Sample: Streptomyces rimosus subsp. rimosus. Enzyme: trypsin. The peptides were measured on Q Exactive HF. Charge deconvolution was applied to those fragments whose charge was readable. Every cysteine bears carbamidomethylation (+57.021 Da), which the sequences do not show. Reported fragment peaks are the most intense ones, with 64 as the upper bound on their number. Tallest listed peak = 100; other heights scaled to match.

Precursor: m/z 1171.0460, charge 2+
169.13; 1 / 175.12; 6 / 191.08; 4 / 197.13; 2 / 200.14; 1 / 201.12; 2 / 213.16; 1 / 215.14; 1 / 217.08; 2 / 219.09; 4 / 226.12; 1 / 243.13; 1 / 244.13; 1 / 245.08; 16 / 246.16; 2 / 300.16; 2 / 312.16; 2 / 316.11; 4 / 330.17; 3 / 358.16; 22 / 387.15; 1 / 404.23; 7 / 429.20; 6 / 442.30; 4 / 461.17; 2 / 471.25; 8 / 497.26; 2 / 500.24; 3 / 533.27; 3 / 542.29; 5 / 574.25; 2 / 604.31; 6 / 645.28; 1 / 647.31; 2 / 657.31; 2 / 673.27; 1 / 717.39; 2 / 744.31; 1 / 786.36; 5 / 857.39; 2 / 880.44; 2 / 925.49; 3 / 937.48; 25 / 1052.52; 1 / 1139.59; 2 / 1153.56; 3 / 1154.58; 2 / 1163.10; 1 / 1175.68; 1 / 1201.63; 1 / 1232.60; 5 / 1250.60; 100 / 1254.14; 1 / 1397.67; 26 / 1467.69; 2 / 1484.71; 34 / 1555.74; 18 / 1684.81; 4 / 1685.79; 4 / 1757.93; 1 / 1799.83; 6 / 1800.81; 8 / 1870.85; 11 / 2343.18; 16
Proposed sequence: DEILADEASFPTDGYIAESAAR (0.99)
Modified residues: none; Theoretical neutral mass: 2340.0758 Da; Mass error: +0.7 ppm; Explained intensity: 82%; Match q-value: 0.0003; Protein's organism: Streptomyces rimosus; Neutral mass: 2340.077 Da; Order not shown by the fragments: D1-E2, S19-A20
Labelled peaks: y1+ at 175.12, y2+ at 246.16, y4+ at 404.23, y5+ at 533.27, y6+ at 604.31, y7+ at 717.39, y8+ at 880.44, y9+ at 937.48, y10+ at 1052.52, y11+ at 1153.56, y12+ at 1250.60, y13+ at 1397.67, y14+ at 1484.71, y15+ at 1555.74, y16+ at 1684.81, y17+ at 1799.83, y18+ at 1870.85, b2+ at 245.08, b3+ at 358.16, b4+ at 471.25, b5+ at 542.29, b6+ at 657.31, b7+ at 786.36, b8+ at 857.39, y12-H2O+ at 1232.60, y14-NH3+ at 1467.69, a2+ at 217.08, a3+ at 330.17, internal-EI-CO at 215.14, internal-EI at 243.13, internal-LAD at 300.16, internal-ADE at 316.11, internal-ADEA at 387.15, internal-LADE at 429.20, internal-PTDGYI at 647.31